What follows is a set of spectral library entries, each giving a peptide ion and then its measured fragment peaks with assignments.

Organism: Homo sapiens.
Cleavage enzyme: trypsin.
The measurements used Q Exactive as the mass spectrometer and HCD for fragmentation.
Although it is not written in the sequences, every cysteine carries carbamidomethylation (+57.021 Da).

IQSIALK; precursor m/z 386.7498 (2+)
110.07, 30
120.08, 16
122.07, 16
129.10, 37 <y1-H2O>
130.09, 21 <y1-NH3>
131.12, 47
147.11, 43 <y1>
150.07, 19
157.10, 13
158.09, 12
167.08, 18
167.09, 19
173.13, 13
175.12, 84
199.18, 43
201.12, 24
208.10, 12
225.12, 17 <b2-NH3>
237.16, 15
242.15, 21 <b2>
260.20, 35 <y2>
271.18, 17
272.16, 60 <int(SIA)>
288.20, 24
312.15, 14 <b3-NH3>
331.23, 45 <y3>
382.21, 15
383.19, 28
400.22, 17 <int(QSIA)>
430.28, 35
444.32, 13 <y4>
473.32, 26
514.30, 16
531.35, 100 <y5>
545.30, 94
627.29, 11
641.40, 23 <y6-H2O>
642.38, 70 <y6-NH3>
658.39, 24
659.41, 76 <y6>
Est. probability: 0.98

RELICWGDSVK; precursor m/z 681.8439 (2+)
101.07, 10
110.07, 10
129.10, 74 <y1-H2O>
130.06, 8
130.09, 45 <y1-NH3>
136.08, 10
147.11, 74 <y1>
159.09, 17 <imm. W>
175.12, 17
201.12, 8
215.14, 8
219.12, 12
240.13, 20
246.18, 16 <y2>
274.19, 53
333.21, 34 <y3>
443.26, 12
484.32, 8 <a4>
505.26, 12 <y5>
512.32, 36 <b4>
519.16, 8 <int(CWGD)>
672.35, 41 <b5>
672.84, 24 <p-H2O²⁺>
673.34, 29 <p-NH3²⁺>
691.34, 10 <y6>
720.37, 8
737.36, 8
830.43, 14 <a6>
844.42, 31
851.37, 11 <y7>
858.43, 17 <b6>
893.96, 26
915.45, 13 <b7>
1013.44, 9 <b8-NH3>
1030.47, 100 <b8>
1089.52, 9 <a9>
1099.50, 25 <b9-H2O>
1117.51, 67 <b9>
1188.58, 48 <a10>
1216.58, 39 <b10>
Est. probability: 0.99

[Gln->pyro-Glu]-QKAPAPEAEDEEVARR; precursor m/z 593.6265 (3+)
102.06, 11 <imm. E>
110.07, 13
129.10, 49
141.10, 14 <int(AP-CO)>
147.11, 10
159.08, 6
159.11, 8
169.10, 13 <int(AP)>
171.11, 7 <int(VA)>
175.12, 16 <y1>
187.07, 7
187.11, 22
199.11, 7 <int(PE-CO)>
217.08, 7
222.12, 12 <b2-H2O>
227.10, 11 <int(PE)>
228.13, 6
240.13, 22 <b2>
293.16, 14 <b3-H2O>
311.17, 26 <b3>
342.20, 13
380.21, 6 <y6²⁺>
395.08, 7
434.21, 16
451.27, 6 <a5>
456.25, 6 <int(EVAR)>
460.19, 7
479.26, 9 <b5>
488.18, 15
490.24, 8 <y13³⁺>
537.76, 13 <y9²⁺>
602.28, 6 <y10²⁺>
642.30, 7 <y11-NH3²⁺>
650.81, 100 <y11²⁺>
686.33, 31 <y12²⁺>
734.85, 93 <y13²⁺>
745.40, 6
759.41, 6 <y6>
770.37, 30 <y14²⁺>
788.41, 8
Est. probability: 0.99

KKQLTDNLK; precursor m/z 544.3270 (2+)
100.08, 11
129.10, 100 <y1-H2O>
130.09, 21 <y1-NH3>
145.10, 22
147.11, 43 <y1>
155.08, 10
169.13, 11
173.09, 18
257.20, 15 <b2>
270.11, 13
288.12, 10
368.22, 12
374.24, 17 <y3>
388.29, 9
400.22, 13
425.74, 17
449.74, 10
457.73, 16
476.26, 11
480.28, 19 <y8²⁺>
508.26, 13
511.78, 32
534.77, 10
535.28, 12
535.81, 18 <p-NH3²⁺>
551.35, 24
590.31, 24 <y5>
634.39, 9
636.41, 12
652.40, 33
703.40, 29 <y6>
735.44, 15
813.44, 19 <y7-H2O>
814.43, 35 <y7-NH3>
828.45, 14 <b7>
831.45, 47 <y7>
850.46, 25
914.46, 15
941.54, 15 <b8>
959.55, 37 <y8>
Est. probability: 0.99

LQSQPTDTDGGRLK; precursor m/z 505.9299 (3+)
101.07, 13 <imm. Q>
105.07, 27
110.07, 14
120.08, 11
129.10, 39 <y1-H2O>
131.12, 53
147.11, 14 <y1>
171.11, 13 <int(PT-CO)>
175.12, 14
181.06, 16
198.09, 9 <int(QS-H2O)>
199.07, 12
199.11, 16 <int(PT)>
208.10, 10
216.10, 35 <int(QS)>
225.12, 21 <b2-NH3>
242.15, 41 <b2>
265.67, 9 <y5²⁺>
296.12, 7 <int(PTD-H2O)>
309.12, 10
314.13, 16 <int(PTD)>
373.71, 8 <y7²⁺>
481.75, 8 <y9²⁺>
487.29, 8
521.27, 14 <y10-H2O²⁺>
530.27, 94 <y10²⁺>
530.34, 53 <y5>
568.32, 20
585.30, 11 <y11-H2O²⁺>
585.79, 18 <y11-NH3²⁺>
594.33, 10
645.37, 31 <y6>
693.34, 12 <y13-NH3²⁺>
746.41, 35 <y7>
843.43, 7 <y8-H2O>
861.44, 39 <y8>
962.49, 27 <y9>
972.48, 8
1041.53, 12 <y10-H2O>
1059.54, 100 <y10>
Est. probability: 0.99

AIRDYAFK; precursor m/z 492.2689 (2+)
110.07, 11
120.08, 76 <imm. F>
129.10, 57 <y1-H2O>
130.09, 49 <y1-NH3>
136.08, 6 <imm. Y>
147.11, 54 <y1>
157.06, 10
157.13, 11 <a2>
173.13, 6
175.12, 8
185.13, 3 <b2>
187.14, 3
201.12, 4
215.14, 4
276.17, 5 <y2-H2O>
294.18, 23 <y2>
296.17, 7
318.14, 8
331.68, 12
341.23, 5 <b3>
359.24, 3
365.22, 3 <y3>
384.27, 3
456.26, 22 <b4>
528.28, 7 <y4>
591.32, 8 <a5>
602.29, 3 <b5-NH3>
618.34, 3
619.32, 24 <b5>
662.36, 43 <a6>
673.33, 3 <b6-NH3>
690.35, 100 <b6>
777.34, 3
782.38, 6 <y6-NH3>
799.41, 5 <y6>
809.43, 65 <a7>
837.42, 43 <b7>
854.45, 7
855.44, 10
871.40, 3
Est. probability: 0.99